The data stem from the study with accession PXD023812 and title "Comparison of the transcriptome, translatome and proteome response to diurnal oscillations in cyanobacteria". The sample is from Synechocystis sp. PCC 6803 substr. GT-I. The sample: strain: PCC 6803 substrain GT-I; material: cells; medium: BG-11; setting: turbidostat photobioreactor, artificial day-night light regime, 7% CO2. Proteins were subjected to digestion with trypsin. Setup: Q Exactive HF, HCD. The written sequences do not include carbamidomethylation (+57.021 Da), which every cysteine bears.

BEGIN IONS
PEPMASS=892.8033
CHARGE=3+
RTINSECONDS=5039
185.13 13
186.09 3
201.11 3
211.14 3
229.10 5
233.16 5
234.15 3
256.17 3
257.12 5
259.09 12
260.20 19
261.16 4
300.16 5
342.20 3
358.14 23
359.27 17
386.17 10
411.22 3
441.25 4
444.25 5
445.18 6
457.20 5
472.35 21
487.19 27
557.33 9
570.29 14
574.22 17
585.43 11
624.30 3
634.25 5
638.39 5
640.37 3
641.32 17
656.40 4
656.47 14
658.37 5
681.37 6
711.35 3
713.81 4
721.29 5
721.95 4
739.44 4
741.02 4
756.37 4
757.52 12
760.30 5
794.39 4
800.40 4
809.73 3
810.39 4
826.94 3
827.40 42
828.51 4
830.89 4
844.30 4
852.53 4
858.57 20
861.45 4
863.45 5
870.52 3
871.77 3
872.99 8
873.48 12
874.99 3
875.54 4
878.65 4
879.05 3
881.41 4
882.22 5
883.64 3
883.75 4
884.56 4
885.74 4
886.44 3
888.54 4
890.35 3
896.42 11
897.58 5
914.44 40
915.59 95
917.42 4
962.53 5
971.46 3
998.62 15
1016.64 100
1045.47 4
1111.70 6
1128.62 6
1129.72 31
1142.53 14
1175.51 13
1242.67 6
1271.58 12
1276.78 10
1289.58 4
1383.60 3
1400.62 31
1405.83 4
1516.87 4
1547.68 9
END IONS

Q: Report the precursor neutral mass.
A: Result 2675.388 Da; calc: (m/z − 1.00728) × 3.

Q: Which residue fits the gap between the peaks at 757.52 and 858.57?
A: The separation is 101.05, consistent with threonine (T) at residue mass 101.05.

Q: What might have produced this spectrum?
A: ALAGQEAWSPMEEFLTGTTAILVLK
Posterior probability: 0.99

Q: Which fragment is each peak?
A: b2 (185.13); internal-GQ (186.09); internal-PM-CO (201.11); internal-PM (229.10); internal-FL-CO (233.16); b3 (256.17); internal-AGQ (257.12); internal-EE (259.09); y2 (260.20); internal-FL (261.16); internal-PME (358.14); y3 (359.27); internal-AGQE (386.17); b5 (441.25); internal-SPME (445.18); y4 (472.35); internal-PMEE (487.19); b6 (570.29); y5 (585.43); b7-NH3 (624.30); internal-PMEEF (634.25); b7 (641.32); y6 (656.47); y7 (757.52); b8 (827.40); y8 (858.57); y16-H2O++ (872.99); y16-H2O++ 13C (873.48); a9 (886.44); b9-H2O (896.42); y9-H2O (897.58); b9 (914.44); y9 (915.59); y10-H2O (998.62); y10 (1016.64); y11-H2O (1111.70); y11 (1129.72); b11 (1142.53); b12 (1271.58); y12 (1276.78); b13-NH3 (1383.60); b13 (1400.62); y13 (1405.83); y14-H2O (1516.87); b14 (1547.68)